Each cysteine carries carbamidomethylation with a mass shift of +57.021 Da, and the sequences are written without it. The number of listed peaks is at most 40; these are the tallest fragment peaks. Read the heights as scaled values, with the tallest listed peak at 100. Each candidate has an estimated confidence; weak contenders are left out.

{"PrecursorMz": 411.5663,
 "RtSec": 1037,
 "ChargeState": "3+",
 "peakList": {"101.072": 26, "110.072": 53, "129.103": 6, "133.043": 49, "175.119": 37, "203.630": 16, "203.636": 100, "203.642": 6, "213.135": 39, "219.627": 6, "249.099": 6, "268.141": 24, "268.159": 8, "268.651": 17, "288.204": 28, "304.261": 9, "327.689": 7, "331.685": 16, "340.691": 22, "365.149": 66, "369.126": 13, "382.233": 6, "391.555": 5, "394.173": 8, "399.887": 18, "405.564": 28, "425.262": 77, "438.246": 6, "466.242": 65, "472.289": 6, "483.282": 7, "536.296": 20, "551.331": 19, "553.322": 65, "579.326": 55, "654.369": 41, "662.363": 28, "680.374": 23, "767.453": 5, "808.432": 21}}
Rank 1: (pyro)-QRPTLTQHLR
Certainty: fairly high, 90%
Molecular formula: C53H89N19O15
Mass error: -1.2 ppm
Order not fixed by the main ion series: Q1-R2, P3-T4
Interpreted peaks: immonium Q 101.07 | immonium H 110.07 | y(1) 175.12 | y(3)^2 213.14 | b(2) 268.14 | y(4)-17^2 268.65 | y(2) 288.20 | y(5)^2 327.69 | b(6)-18^2 331.69 | b(6)^2 340.69 | precursor-18^3 405.56 | y(3) 425.26 | a(4) 438.25 | b(4) 466.24 | y(8)^2 483.28 | y(4)-17 536.30 | a(5) 551.33 | y(4) 553.32 | b(5) 579.33 | y(5) 654.37 | b(6)-18 662.36 | b(6) 680.37 | y(6) 767.45 | b(7) 808.43

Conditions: The sample was prepared from Homo sapiens. Conditions of this sample: strain: U2OS; material: cells; method: Q Exactive HF; fraction: F6. The protease used was trypsin. Ions fragmented via HCD.